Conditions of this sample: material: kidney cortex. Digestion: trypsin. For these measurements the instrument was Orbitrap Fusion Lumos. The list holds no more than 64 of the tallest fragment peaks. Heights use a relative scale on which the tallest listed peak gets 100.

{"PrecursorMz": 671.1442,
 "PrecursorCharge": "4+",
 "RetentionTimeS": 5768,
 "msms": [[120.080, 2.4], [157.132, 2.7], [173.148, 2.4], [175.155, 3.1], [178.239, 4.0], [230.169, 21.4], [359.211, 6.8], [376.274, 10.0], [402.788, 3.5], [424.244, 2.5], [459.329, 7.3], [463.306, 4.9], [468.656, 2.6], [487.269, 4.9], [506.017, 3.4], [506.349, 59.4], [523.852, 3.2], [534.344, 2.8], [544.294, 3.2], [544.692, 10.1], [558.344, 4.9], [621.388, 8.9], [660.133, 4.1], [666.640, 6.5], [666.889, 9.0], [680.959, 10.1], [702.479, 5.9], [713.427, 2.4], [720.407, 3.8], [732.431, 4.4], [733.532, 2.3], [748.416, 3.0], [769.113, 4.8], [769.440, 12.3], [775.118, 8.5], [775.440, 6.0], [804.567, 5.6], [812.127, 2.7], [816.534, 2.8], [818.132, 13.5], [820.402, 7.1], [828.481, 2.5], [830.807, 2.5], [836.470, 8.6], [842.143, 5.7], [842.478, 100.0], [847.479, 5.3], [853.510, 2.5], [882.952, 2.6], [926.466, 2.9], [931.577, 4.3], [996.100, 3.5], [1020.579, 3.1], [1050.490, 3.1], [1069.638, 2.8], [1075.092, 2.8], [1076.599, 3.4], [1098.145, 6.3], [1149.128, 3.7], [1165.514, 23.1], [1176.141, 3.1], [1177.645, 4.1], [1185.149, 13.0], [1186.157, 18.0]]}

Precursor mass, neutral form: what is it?
2680.548 Da, the result of (m/z minus 1.00728) times 4.

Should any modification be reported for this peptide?
Yes, this peptide has a TMT 6/10/11-plex tag on the N-terminus, a TMT 6/10/11-plex tag on K10, a TMT 6/10/11-plex tag on K14 and a TMT 6/10/11-plex tag on K15.

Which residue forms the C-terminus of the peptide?
Lysine, symbol K.

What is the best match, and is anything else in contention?
[TMT6plex]-EQGFETEDIK[TMT6plex]EIAK[TMT6plex]K[TMT6plex] (prob. 0.99)

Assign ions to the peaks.
F immonium (120.080) | whole tag (230.169) | b1 (359.211) | y1 (376.274) | y3²⁺ (402.788) | y4²⁺ (459.329) | y6³⁺ (468.656) | b2 (487.269) | y7³⁺ (506.349) | y5²⁺ (523.852) | b3 (544.294) | y8³⁺ (544.692) | y10³⁺ (621.388) | p-H2O⁴⁺ (666.640) | p-NH3⁴⁺ (666.889) | y6²⁺ (702.479) | y12³⁺ (713.427) | y13³⁺ (732.431) | y2 (733.532) | y14³⁺ (775.118) | y3 (804.567) | y8²⁺ (816.534) | b5 (820.402) | b11²⁺ (882.952) | y10²⁺ (931.577) | y11²⁺ (996.100) | b7 (1050.490) | y12²⁺ (1069.638) | y13²⁺ (1098.145) | b8 (1165.514)

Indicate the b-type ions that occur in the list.
b1, b2, b3, b5, b7, b8 and b11.